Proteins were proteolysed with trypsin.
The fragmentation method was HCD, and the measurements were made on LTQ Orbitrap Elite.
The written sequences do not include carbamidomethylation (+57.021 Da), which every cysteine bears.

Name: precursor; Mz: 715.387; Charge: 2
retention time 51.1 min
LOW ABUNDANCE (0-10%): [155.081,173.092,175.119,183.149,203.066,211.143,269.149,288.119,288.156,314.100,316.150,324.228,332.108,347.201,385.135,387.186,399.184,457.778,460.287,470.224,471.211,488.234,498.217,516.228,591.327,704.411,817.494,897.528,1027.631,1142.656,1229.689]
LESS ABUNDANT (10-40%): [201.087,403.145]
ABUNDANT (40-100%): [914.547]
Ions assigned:
175.119  y1 +R
347.201  y3 +TA
460.287  y4 +L
591.327  y5 +M
704.411  y6 +L
817.494  y7 +I
914.547  y8 +P
457.778  y8^2
1027.631  y9 +I
1142.656  y10 +D
1229.689  y11 +S
201.087  b2 +AE
288.119  b3 +S
403.145  b4 +D
516.228  b5 +I
897.528  y8-NH3
385.135  b4-H2O
498.217  b5-H2O
173.092  a2
488.234  a5
183.149  int(IP-CO)
203.066  int(SD)
211.143  int(IP)
314.100  int(ESD-H2O)
316.150  int(SDI)
324.228  int(IPI)
332.108  int(ESD)
Peptide candidates: {"AESDIPILMLTAR": 0.99}
Calculated monoisotopic mass: 1428.7647 Da; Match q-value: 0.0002; Neutral mass: 1428.759 Da; Stretches of unproven order: A1-E2, T11-A12